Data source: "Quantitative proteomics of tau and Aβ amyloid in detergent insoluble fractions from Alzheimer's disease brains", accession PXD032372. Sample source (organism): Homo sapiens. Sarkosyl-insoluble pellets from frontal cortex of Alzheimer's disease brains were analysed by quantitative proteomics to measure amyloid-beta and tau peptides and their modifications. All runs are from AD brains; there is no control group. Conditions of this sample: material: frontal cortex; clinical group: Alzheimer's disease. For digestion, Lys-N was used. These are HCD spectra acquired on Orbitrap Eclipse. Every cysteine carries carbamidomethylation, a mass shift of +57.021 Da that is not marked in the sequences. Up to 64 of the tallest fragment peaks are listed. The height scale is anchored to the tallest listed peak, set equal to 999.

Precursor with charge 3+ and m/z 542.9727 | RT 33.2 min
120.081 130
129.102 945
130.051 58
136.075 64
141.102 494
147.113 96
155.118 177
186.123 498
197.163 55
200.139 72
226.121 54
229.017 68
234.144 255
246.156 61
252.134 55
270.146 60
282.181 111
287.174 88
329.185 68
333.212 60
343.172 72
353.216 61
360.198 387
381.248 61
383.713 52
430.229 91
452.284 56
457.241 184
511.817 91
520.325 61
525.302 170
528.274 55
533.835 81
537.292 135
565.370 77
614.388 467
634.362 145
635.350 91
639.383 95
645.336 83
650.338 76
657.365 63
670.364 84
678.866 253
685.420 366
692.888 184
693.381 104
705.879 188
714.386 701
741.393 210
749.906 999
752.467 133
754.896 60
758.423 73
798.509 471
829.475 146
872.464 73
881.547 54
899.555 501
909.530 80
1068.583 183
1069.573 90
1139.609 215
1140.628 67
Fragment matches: y3 +ARN 360.198; y6 +AVD 645.336; y7 +L 758.423; y8 +N 872.464; y12^2 635.350; y13^2 +S 678.866; y14^2 +A 714.386; y15^2 +A 749.906; b2 +KA 200.139; b13^2 634.362; y3-NH3 343.172; y7-NH3 741.393; y13-NH3^2 670.364; y14-NH3^2 705.879; precursor-NH3^3 537.292
Sequences that fit:
1. KAASGALRNLAVDARN (0.99)
Modified residues: none
Calculated mass: 1625.8962 Da
Precursor error: +0.1 ppm
Matched intensity: 31%
Bonds covered: 8 of 15